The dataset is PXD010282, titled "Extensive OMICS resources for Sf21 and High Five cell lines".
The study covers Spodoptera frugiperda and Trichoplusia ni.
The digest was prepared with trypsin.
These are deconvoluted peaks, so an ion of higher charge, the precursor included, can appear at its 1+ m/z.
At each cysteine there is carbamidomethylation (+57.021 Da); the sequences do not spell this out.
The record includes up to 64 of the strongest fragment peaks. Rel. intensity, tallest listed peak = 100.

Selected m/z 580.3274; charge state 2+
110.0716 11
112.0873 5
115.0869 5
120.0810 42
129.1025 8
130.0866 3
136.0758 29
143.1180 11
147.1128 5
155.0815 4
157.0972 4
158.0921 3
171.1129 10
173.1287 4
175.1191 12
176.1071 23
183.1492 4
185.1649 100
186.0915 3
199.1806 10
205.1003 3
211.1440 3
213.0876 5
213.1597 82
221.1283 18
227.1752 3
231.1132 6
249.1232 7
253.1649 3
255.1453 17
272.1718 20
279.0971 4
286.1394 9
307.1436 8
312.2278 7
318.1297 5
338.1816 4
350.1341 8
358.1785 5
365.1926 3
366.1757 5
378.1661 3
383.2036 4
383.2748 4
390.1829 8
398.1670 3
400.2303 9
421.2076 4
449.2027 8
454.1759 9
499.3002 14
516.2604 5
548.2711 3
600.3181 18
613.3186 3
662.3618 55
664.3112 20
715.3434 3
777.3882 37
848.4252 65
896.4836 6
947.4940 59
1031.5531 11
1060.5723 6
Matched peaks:
175.1191 y(1) +R
272.1718 y(2) +P
400.2303 y(3) +Q
499.3002 y(4) +V
662.3618 y(5) +Y
777.3882 y(6) +D
848.4252 y(7) +A
947.4940 y(8) +V
1060.5723 y(9) +L
213.1597 b(2) +VL
312.2278 b(3) +V
158.0921 y(1)-NH3
255.1453 y(2)-NH3
383.2036 y(3)-NH3
185.1649 a(2)
143.1180 internal-VA-CO
171.1129 internal-VA
279.0971 internal-DY
286.1394 internal-VAD
350.1341 internal-ADY
378.1661 internal-DYV
449.2027 internal-VADY
112.0873 imm R-NH3
136.0758 imm Y
Candidate: VLVADYVQPR 99%
Modified residues: none; Matched intensity: 66%; Bond coverage: 9 of 9; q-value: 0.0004; Measured neutral mass: 1158.640 Da